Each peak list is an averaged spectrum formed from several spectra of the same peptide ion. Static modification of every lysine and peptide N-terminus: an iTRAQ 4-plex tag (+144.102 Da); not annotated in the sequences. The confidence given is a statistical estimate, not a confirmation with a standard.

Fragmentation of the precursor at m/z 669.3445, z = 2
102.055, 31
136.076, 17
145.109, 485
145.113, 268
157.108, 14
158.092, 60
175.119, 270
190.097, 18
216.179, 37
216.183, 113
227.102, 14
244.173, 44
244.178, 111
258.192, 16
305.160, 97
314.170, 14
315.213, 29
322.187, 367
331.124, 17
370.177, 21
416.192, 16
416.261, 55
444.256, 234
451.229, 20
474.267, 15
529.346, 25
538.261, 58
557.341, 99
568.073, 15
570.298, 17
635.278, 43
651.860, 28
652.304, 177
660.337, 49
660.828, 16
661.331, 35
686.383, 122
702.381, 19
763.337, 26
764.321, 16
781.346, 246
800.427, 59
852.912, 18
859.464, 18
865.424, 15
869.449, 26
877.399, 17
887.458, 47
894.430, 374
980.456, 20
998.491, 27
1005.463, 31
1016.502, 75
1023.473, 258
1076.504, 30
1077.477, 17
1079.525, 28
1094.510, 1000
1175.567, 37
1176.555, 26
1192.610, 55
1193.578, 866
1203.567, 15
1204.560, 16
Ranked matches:
1) VAELENSEFR, 99%
Elemental formula: C55[13C]3H92N15[15N]O20 | Theoretical neutral mass: 1336.6745 Da
Peak assignments: 175.119 = y1 | 322.187 = y2 | 451.229 = y3 | 538.261 = y4 | 652.304 = y5 | 781.346 = y6 | 894.430 = y7 | 1023.473 = y8 | 1094.510 = y9 | 244.178 = b1 | 315.213 = b2 | 444.256 = b3 | 557.341 = b4 | 686.383 = b5 | 800.427 = b6 | 887.458 = b7 | 1016.502 = b8 | 157.108 = y1-18 | 158.092 = y1-17 | 305.160 = y2-17 | 635.278 = y5-17 | 763.337 = y6-18 | 764.321 = y6-17 | 877.399 = y7-17 | 1005.463 = y8-18 | 1076.504 = y9-18 | 1077.477 = y9-17 | 869.449 = b7-18 | 998.491 = b8-18 | 216.183 = a1 | 416.261 = a3 | 529.346 = a4 | 859.464 = a7 | 660.337 = prec-18^2 | 660.828 = prec-17^2 | 314.170 = int(AEL) | 331.124 = int(ENS) | 102.055 = immonium E | 145.109 = cleaved tag

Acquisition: Sampled organism(s): Plasmodium falciparum. Which fragmentation method? HCD.